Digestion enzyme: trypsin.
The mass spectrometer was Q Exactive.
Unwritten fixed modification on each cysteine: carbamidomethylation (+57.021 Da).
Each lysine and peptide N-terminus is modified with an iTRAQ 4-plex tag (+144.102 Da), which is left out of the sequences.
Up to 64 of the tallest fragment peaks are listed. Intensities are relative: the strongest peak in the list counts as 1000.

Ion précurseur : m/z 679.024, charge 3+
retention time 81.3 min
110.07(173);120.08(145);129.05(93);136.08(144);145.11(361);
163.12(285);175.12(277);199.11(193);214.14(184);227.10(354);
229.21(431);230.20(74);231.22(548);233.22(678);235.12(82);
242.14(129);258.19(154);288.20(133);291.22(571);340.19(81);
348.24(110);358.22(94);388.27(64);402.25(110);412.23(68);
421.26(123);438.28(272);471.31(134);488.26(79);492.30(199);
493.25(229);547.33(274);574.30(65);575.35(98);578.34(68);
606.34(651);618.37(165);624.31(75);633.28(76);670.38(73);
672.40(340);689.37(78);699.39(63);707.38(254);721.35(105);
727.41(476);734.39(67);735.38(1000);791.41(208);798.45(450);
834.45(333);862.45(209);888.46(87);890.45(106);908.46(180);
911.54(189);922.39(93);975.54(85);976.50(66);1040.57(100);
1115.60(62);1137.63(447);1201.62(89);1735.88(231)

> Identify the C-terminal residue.
That is arginine (R).

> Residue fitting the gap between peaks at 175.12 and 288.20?
The gap equals 113.08 and corresponds to leucine or isoleucine (L/I), which has a residue mass of 113.08.

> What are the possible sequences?
LYANEVPEIAGGM[Oxidation]LEIR (0.99)

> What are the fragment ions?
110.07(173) none;120.08(145) none;129.05(93) none;136.08(144) imm. Y;145.11(361) whole tag;
163.12(285) none;175.12(277) y1;199.11(193) none;214.14(184) none;227.10(354) none;
229.21(431) none;230.20(74) a1;231.22(548) none;233.22(678) none;235.12(82) none;
242.14(129) none;258.19(154) b1;288.20(133) y2;291.22(571) none;340.19(81) PEI internal;
348.24(110) none;358.22(94) none;388.27(64) none;402.25(110) none;412.23(68) none;
421.26(123) b2;438.28(272) none;471.31(134) none;488.26(79) none;492.30(199) b3;
493.25(229) none;547.33(274) none;574.30(65) none;575.35(98) none;578.34(68) a4;
606.34(651) b4;618.37(165) none;624.31(75) none;633.28(76) none;670.38(73) none;
672.40(340) none;689.37(78) none;699.39(63) none;707.38(254) a5;721.35(105) none;
727.41(476) y7-CH4SO;734.39(67) y6;735.38(1000) b5;791.41(208) y7;798.45(450) y8-CH4SO;
834.45(333) b6;862.45(209) y8;888.46(87) none;890.45(106) none;908.46(180) none;
911.54(189) none;922.39(93) none;975.54(85) y9;976.50(66) none;1040.57(100) y10-CH4SO;
1115.60(62) none;1137.63(447) y11-CH4SO;1201.62(89) y11;1735.88(231) none

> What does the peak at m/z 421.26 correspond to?
What appears at m/z 421.26 is b2, namely the first 2 residues (LY), charge 1+.

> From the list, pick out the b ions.
b1, b2, b3, b4, b5 and b6.

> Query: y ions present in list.
y1, y2, y6, y7, y8, y9 and y11.